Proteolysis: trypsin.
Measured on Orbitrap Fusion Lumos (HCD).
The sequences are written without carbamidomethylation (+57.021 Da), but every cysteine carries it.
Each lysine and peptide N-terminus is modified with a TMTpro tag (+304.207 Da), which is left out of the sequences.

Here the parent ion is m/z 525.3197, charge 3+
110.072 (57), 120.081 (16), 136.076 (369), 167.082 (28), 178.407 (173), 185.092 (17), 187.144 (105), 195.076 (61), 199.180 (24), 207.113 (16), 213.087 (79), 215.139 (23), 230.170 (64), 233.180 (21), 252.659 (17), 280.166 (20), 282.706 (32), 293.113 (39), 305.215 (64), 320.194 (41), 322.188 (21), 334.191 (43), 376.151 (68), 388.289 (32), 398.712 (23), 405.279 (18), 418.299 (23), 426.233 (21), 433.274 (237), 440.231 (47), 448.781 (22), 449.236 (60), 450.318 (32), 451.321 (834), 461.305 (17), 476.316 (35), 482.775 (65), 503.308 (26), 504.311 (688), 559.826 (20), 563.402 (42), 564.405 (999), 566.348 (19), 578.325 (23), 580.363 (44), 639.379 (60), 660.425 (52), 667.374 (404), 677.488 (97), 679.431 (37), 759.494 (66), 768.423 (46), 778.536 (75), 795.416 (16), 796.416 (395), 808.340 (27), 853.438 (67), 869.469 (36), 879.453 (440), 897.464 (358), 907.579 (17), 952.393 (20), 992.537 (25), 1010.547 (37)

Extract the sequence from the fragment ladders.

The precursor is at m/z 525.3197, its charge is 3+, and its neutral mass is 1572.937 Da.

y-ion series, C-terminus onward, starting at 19.018 (water plus a proton):
y1 451.321: +432.303 = K(+304.21)
y2 564.405: +113.084 = L/I
y3 677.488: +113.083 = L/I
y4 778.536: +101.048 = T
y5 907.579: +129.043 = E
Interval from the last y ion to the full peptide (MH+): 666.37 = unidentified residues

Beginning at a proton (1.007), read the b ions from the N-terminus:
b1 433.274: +432.267 = Q with the terminal +304.21
b2 504.311: +71.037 = A
b3 667.374: +163.063 = Y
b4 796.416: +129.042 = E
b5 897.464: +101.048 = T
b6 1010.547: +113.083 = L/I
Final b -> MH+ less water: 545.39 = a gap consistent with K(+304.21) + L/I

It matches QAYETILK, which is 1572.937 Da by calculation. Caveat: nothing in these steps tells L from I.

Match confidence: 99%
What each peak is:
ion	m/z
y1 +K	451.321
y2 +L	564.405
y2^2	282.706
y3 +I	677.488
y4 +T	778.536
y5 +E	907.579
b1 +Q	433.274
b2 +A	504.311
b3 +Y	667.374
b4 +E	796.416
b5 +T	897.464
b6 +I	1010.547
b5-18	879.453
b6-18	992.537
a1	405.279
a2	476.316
a3	639.379
a4	768.423
a5	869.469
int TI-28	187.144
int TI	215.139
int YE	293.113
immonium Y	136.076
whole tag	305.215